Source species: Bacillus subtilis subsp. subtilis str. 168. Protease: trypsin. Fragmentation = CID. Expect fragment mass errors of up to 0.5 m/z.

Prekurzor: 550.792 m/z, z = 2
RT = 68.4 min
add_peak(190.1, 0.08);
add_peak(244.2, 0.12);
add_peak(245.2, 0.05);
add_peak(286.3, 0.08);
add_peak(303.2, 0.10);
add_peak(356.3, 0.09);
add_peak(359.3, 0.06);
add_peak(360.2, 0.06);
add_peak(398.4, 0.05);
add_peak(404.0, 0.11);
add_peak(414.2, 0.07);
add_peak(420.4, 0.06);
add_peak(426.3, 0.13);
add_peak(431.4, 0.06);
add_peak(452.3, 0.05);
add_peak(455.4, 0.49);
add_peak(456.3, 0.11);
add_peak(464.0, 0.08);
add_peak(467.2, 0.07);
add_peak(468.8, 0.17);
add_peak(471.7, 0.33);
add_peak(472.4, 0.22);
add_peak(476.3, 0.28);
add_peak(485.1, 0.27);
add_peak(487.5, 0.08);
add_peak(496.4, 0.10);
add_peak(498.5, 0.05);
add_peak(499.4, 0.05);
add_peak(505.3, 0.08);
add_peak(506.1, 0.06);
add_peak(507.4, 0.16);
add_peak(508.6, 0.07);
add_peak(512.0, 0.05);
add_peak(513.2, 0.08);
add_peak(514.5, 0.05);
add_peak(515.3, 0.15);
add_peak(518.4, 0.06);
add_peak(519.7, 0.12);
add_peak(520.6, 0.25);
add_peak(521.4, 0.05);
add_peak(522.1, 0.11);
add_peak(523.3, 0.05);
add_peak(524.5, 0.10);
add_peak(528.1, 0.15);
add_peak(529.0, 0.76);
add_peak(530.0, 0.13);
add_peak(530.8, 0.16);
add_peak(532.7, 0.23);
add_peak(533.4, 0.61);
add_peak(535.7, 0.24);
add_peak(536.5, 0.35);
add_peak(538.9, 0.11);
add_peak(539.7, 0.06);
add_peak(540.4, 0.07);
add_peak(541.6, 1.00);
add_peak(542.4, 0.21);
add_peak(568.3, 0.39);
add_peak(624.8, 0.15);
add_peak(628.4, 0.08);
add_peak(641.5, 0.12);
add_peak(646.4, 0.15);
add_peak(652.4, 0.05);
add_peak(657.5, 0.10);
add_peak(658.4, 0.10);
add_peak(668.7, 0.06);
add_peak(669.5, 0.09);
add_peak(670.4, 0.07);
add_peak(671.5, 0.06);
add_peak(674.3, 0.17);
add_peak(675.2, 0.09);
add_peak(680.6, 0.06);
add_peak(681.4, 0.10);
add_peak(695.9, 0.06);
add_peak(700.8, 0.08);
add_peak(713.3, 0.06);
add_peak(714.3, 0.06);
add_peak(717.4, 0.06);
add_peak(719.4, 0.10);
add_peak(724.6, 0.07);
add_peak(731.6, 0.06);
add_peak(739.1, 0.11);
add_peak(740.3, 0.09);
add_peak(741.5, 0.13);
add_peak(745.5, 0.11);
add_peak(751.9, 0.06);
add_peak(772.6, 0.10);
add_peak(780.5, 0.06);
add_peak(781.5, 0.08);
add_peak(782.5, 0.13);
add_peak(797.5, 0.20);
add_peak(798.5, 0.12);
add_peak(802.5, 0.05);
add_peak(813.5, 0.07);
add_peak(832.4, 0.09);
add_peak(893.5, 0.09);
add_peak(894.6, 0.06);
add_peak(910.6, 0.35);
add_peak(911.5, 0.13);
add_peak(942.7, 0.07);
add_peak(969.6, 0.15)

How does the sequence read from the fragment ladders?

Since the precursor at m/z 550.792 has charge 2+, its neutral mass is 1099.569 Da.

With water plus a proton (19.018) as the starting point, the y ladder from the C-terminus reads:
y 356.3: +337.3 = a gap that this step does not resolve
y 455.4: +99.1 = V
y 568.3: +112.9 = L/I
y 681.4: +113.1 = L/I
y 782.5: +101.1 = T
y 942.7: +160.2 = C(+57.02)
Delta (MH+ - last y): 157.9 = a gap consistent with A + S, or G + T

Beginning at a proton (1.007), read the b ions from the N-terminus:
b 420.4: +419.4 = a gap that this step does not resolve
b 533.4: +113.0 = L/I
b 646.4: +113.0 = L/I
b 745.5: +99.1 = V
b 969.6: +224.1 = a gap consistent with H + S
Step from the last b ion to MH+ less water: 113.0 = L/I

Reading, N- to C-terminus: {157.9}C[Carbamidomethyl]TLLV{224.1}L (unresolved stretches are given as masses). Leu and Ile weigh the same, so both are written L.

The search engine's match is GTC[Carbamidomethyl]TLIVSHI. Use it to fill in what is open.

The gap of 157.9 is GT, calculated 158.069.
The gap of 224.1 is SH, calculated 224.091.
Peptide mass: 1099.570 Da (calculated).

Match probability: 99%
Assigned peaks: 356.3 y3, 420.4 b4, 455.4 y4, 456.3 y4 iso1, 471.7 y8^2, 515.3 b5-18, 533.4 b5, 541.6 precursor-18^2, 568.3 y5, 628.4 b6-18, 646.4 b6, 681.4 y6, 745.5 b7, 782.5 y7, 942.7 y8, 969.6 b9